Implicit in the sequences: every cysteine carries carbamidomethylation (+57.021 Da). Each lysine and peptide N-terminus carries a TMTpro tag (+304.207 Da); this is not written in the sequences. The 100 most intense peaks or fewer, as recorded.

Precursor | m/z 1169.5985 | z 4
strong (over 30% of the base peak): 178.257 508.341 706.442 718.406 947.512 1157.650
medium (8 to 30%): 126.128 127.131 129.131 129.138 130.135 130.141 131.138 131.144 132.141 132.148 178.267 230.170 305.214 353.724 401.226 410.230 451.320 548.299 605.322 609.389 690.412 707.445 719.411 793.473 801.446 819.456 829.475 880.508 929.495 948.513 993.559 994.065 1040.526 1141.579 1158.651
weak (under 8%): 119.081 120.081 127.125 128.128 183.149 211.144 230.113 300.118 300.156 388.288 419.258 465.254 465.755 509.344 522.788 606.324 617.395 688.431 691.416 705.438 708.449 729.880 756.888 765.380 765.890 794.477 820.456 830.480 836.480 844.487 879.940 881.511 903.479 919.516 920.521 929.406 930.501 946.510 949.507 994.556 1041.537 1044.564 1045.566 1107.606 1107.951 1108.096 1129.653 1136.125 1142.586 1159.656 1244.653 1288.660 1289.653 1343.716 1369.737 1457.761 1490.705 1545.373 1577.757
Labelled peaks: 451.32 = y_1 | 508.34 = y_2 | 609.39 = y_3 | 706.44 = y_4 | 353.72 = y_4++ | 793.47 = y_5 | 880.51 = y_6 | 1040.53 = y_7 | 1141.58 = y_8 | 1288.66 = y_9 | 1490.71 = y_11 | 1577.76 = y_12 | 419.26 = b_1 | 548.30 = b_2 | 605.32 = b_3 | 718.41 = b_4 | 819.46 = b_5 | 947.51 = b_6 | 1044.56 = b_7 | 1157.65 = b_8 | 1369.74 = b_10 | 993.56 = b_13++ | 1107.61 = b_15++ | 1136.13 = b_16++ | 1343.72 = b_20++ | 1457.76 = b_22++ | 688.43 = y_4-H2O | 801.45 = b_5-H2O | 929.50 = b_6-H2O | 690.41 = a_4 | 919.52 = a_6 | 1129.65 = a_8 | 183.15 = internal-PL-CO | 211.14 = internal-PL | 230.11 = internal-TQ | 300.12 = internal-PDS | 300.16 = internal-EGI | 617.40 = internal-SPK | 829.48 = internal-PDSPK | 120.08 = Imm-F | 305.21 = tag ion | 126.13 = tag reporter | 127.13 = tag reporter | 127.13 = tag reporter | 128.13 = tag reporter | 129.13 = tag reporter | 129.14 = tag reporter | 130.14 = tag reporter | 130.14 = tag reporter | 131.14 = tag reporter | 131.14 = tag reporter | 132.14 = tag reporter | 132.15 = tag reporter | 509.34 = y_2 M+1 | 606.32 = b_3 M+1 | 691.42 = a_4 M+1 | 707.45 = y_4 M+1 | 708.45 = y_4 M+2 | 719.41 = b_4 M+1 | 794.48 = y_5 M+1 | 820.46 = b_5 M+1 | 830.48 = internal-PDSPK M+1 | 881.51 = y_6 M+1 | 920.52 = a_6 M+1 | 930.50 = b_6-H2O M+1 | 948.51 = b_6 M+1 | 994.07 = b_13++ M+1 | 1041.54 = y_7 M+1 | 1045.57 = b_7 M+1 | 1142.59 = y_8 M+1 | 1158.65 = b_8 M+1 | 1159.66 = b_8 M+2 | 1289.65 = y_9 M+1
Top hit: NEGITQPLPDSPKPMGTDQAIDALSSDFTCSSPTGK
Confidence: 0.99
Mods: only the fixed ones | Explained intensity: 85% | Taxon: Mus musculus | Precursor neutral mass: 4674.365 Da | Residues whose order the peaks leave open: P9-D10, S11-K13, P14-M15, T17-A20, I21-D22, A23-L24, S26-D27

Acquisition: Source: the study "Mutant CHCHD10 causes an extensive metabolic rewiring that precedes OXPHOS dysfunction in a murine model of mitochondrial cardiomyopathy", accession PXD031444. The sample was sourced from Mus musculus. Sample details: material: heart. Proteolysis was carried out with trypsin. The instrument was Orbitrap Fusion Lumos, and the fragmentation method was HCD.